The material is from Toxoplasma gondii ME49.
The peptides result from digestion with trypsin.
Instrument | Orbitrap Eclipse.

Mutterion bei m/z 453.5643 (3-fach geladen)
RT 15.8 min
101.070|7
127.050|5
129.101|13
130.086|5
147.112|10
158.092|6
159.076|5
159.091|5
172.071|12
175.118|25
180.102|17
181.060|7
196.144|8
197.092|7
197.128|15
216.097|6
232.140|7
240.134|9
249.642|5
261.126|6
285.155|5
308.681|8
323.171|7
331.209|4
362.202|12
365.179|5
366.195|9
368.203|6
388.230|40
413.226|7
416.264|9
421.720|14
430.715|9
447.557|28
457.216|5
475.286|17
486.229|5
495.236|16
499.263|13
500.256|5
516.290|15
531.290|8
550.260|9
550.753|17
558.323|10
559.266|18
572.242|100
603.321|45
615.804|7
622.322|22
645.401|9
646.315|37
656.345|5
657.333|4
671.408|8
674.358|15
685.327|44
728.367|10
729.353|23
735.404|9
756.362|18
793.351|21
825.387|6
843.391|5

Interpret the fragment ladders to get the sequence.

The neutral mass of the precursor (m/z 453.5643, 3+) is 1357.671 Da.

The y ladder begins at 19.018 (water plus a proton) and is read from the C-terminus:
y1 175.118: +156.100 = R
y2 232.140: +57.022 = G
y3 331.209: +99.069 = V
y4 388.230: +57.021 = G
y5 516.290: +128.060 = Q
y6 603.321: +87.031 = S
y7 674.358: +71.037 = A
End of the y ladder to MH+: 684.32 = a gap (residues unknown)

The b series is read from the N-terminus and starts from a proton (1.007):
b 457.216: +456.209 = a gap (residues unknown)
b 572.242: +115.026 = D
b 685.327: +113.085 = L/I
b 756.362: +71.035 = A
b 843.391: +87.029 = S

Together the steps give <gap 456.209>DLASQGVGR, with each open stretch written as its mass. L = Leu or Ile.

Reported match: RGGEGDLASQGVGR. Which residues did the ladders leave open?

The gap of 456.209 is RGGEG, calculated 456.208.
Total: 1357.670 Da calculated, 1357.671 Da from the precursor.

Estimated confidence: 0.99
Interpreted peaks: 101.070 is Imm-Q; 158.092 is y_1-NH3; 159.076 is int. AS; 175.118 is y_1; 216.097 is int. SQ; 232.140 is y_2; 285.155 is int. QGV; 331.209 is y_3; 388.230 is y_4; 447.557 is p-H2O^3+; 457.216 is b_5; 486.229 is b_10^2+; 499.263 is y_5-NH3; 516.290 is y_5; 572.242 is b_6; 603.321 is y_6; 656.345 is y_7-H2O; 657.333 is y_7-NH3; 674.358 is y_7; 685.327 is b_7; 728.367 is a_8; 756.362 is b_8; 825.387 is b_9-H2O; 843.391 is b_9